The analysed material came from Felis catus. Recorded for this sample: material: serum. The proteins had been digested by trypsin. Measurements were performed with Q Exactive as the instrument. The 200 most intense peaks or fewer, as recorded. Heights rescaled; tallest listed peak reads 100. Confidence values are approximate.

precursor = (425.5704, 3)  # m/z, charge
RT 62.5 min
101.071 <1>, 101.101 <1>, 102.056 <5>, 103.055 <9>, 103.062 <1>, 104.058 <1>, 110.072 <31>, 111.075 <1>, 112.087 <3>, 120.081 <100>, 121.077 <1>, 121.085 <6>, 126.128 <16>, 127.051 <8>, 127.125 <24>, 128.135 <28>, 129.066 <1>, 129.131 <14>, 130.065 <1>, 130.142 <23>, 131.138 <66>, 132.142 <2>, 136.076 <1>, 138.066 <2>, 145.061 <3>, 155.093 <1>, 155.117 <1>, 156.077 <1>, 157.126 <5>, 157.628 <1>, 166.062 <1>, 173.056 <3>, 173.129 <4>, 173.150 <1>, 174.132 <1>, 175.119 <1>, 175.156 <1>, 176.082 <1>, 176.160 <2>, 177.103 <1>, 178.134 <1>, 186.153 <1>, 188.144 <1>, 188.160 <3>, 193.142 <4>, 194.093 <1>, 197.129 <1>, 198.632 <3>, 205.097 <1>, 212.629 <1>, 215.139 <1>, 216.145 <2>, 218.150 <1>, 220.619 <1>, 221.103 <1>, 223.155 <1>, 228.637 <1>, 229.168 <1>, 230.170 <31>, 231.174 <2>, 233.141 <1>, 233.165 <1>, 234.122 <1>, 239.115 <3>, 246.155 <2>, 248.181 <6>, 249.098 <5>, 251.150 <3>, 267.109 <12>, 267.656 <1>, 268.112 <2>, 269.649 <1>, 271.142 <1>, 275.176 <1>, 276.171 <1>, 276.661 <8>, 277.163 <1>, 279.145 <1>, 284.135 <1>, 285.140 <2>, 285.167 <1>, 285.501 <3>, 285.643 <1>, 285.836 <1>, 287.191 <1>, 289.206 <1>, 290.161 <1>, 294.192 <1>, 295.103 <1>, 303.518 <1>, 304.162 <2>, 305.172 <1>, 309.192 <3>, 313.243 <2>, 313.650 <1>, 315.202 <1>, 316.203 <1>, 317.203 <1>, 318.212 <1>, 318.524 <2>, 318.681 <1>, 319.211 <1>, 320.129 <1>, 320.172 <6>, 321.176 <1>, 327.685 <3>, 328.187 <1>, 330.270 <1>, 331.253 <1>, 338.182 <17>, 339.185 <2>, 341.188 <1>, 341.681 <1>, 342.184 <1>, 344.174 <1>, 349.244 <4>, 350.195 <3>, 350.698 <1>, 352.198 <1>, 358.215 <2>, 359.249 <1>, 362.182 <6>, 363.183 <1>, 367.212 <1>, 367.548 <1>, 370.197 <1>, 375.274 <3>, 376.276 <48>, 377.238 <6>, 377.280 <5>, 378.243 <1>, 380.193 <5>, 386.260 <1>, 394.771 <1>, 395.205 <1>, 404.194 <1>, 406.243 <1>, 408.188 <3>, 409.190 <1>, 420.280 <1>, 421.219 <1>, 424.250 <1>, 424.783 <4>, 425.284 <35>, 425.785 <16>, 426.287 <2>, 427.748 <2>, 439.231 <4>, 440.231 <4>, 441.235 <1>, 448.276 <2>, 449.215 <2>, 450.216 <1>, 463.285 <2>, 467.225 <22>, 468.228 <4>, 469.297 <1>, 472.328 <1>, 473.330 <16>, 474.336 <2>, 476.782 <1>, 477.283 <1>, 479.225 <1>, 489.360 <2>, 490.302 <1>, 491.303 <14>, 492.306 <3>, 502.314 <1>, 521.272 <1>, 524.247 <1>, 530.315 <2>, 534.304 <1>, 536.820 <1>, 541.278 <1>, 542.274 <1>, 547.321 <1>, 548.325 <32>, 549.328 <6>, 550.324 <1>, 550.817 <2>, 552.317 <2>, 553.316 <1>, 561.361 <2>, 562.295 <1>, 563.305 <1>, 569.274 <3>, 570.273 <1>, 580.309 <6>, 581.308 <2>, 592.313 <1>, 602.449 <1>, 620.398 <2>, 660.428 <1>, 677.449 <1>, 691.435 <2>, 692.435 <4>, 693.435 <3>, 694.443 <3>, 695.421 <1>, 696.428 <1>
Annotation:
Imm-E 102.056
Imm-H 110.072
Imm-H iso1 111.075
Imm-F 120.081
Imm-F iso1 121.085
reporter ion 126.128
reporter ion 127.125
reporter ion 128.135
reporter ion 129.131
reporter ion 130.142
reporter ion 131.138
reporter ion iso1 132.142
GD-CO internal 145.061
GD internal 173.056
a2 173.129
a2 iso1 174.132
FG-CO internal 177.103
FG internal 205.097
LH-CO internal 223.155
intact tag 230.170
intact tag iso1 231.174
HE-CO internal 239.115
y2²⁺ 246.155
HE-H2O internal 249.098
LH internal 251.150
HE internal 267.109
HE internal iso1 268.112
b3-H2O 320.172
b3-H2O iso1 321.176
b3 338.182
b3 iso1 339.185
y1-NH3 359.249
LHE-H2O internal 362.182
LHE-H2O internal iso1 363.183
y1 376.276
y1 iso1 377.280
LHE internal 380.193
a4 439.231
b4-H2O 449.215
b4-H2O iso1 450.216
b4 467.225
b4 iso1 468.228
y2 491.303
y2 iso1 492.306
y3-H2O 530.315
y3 548.325
y3 iso1 549.328
a5 552.317
a5 iso1 553.316
b5-H2O 562.295
b5 580.309
b5 iso1 581.308
Proposed peptide: SLHELFGDK[+229.1629]
Reliability: almost certain
Runners-up: none
Modified residues: a TMT 6/10/11-plex tag on K9
Theoretical neutral mass: 1273.6869 Da
Precursor error: +1.9 ppm
Share of listed intensity explained: 68%
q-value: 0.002
Protein match: Albumin (ALB, A0ABI7XGQ1)